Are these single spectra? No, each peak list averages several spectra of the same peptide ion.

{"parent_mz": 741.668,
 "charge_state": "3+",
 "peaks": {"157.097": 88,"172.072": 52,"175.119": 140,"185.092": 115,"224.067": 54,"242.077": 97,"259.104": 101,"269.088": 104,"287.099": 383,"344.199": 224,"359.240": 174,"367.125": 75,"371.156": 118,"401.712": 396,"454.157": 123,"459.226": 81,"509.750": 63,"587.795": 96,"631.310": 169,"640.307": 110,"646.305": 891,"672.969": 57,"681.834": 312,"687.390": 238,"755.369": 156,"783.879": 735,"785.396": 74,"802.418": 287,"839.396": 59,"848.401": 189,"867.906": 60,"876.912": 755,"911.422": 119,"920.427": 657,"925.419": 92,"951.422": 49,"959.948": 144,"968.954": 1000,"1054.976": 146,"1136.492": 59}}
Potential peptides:
1. NGN(deam)PSGEGFTSGVTN(deam)N(deam)GRDALR (prob. 55%)
2. N(deam)GNPSGEGFTSGVTN(deam)N(deam)GRDALR (prob. 40%)
Same sequence; the site is what is uncertain.
Source protein: Outer membrane porin C (ompC, P06996)
Residues: 174-195
Species: Escherichia coli
Labelled peaks under the best match:
157.097 → GV internal
172.072 → b2
175.119 → y1
185.092 → PS internal
259.104 → a3
269.088 → b3-H2O
287.099 → b3
344.199 → y6²⁺
359.240 → y3
367.125 → b4-NH3
371.156 → PSGE internal
401.712 → y7²⁺
454.157 → b5-NH3
459.226 → y8²⁺
509.750 → y9²⁺
587.795 → y11²⁺
631.310 → y12²⁺
646.305 → y19³⁺
681.834 → y13²⁺
687.390 → y6
755.369 → y14²⁺
783.879 → y15²⁺
785.396 → y7-NH3
802.418 → y7
839.396 → y16-H2O²⁺
848.401 → y16²⁺
867.906 → y17-H2O²⁺
876.912 → y17²⁺
911.422 → y18-H2O²⁺
920.427 → y18²⁺
959.948 → y19-H2O²⁺
968.954 → y19²⁺
1054.976 → y21²⁺

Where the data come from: This sample is of Escherichia coli origin. The data were collected using HCD fragmentation.